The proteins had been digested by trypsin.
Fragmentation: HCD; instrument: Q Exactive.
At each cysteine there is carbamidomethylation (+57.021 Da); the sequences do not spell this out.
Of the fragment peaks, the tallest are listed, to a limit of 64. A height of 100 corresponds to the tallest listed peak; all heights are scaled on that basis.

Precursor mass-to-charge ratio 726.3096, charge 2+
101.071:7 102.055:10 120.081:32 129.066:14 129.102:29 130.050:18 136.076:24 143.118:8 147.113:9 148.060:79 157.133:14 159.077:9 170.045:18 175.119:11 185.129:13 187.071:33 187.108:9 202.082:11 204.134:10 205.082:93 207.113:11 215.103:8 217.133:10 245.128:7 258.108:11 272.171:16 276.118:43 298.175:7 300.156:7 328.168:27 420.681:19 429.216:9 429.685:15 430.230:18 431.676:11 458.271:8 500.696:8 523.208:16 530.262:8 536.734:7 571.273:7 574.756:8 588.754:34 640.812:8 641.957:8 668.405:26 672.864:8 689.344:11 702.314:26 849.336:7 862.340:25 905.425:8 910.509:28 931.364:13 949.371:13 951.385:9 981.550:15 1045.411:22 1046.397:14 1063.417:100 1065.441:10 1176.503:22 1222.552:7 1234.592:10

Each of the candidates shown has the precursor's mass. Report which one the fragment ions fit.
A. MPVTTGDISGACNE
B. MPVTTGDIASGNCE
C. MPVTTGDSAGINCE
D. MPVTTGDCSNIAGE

Option D: MPVTTGDCSNIAGE. Looking at matched b and y ions, we get 5 for A, 5 for B, 5 for C and 11 for D.

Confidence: 0.95
Labelled peaks: 101.07: int AG-28; 102.06: imm E; 129.07: int AG; 130.05: y1-18; 148.06: y1; 157.13: int IA-28; 159.08: int TG; 185.13: int IA; 187.07: y2-18; 202.08: int SN; 205.08: y2; 258.11: y3-18; 276.12: y3; 298.18: int PVT; 328.17: b3; 429.22: b4; 530.26: b5; 571.27: int PVTTGD; 702.31: b7; 862.34: b8; 931.36: b9-18; 949.37: b9; 1045.41: b10-18; 1046.40: b10-17; 1063.42: b10; 1176.50: b11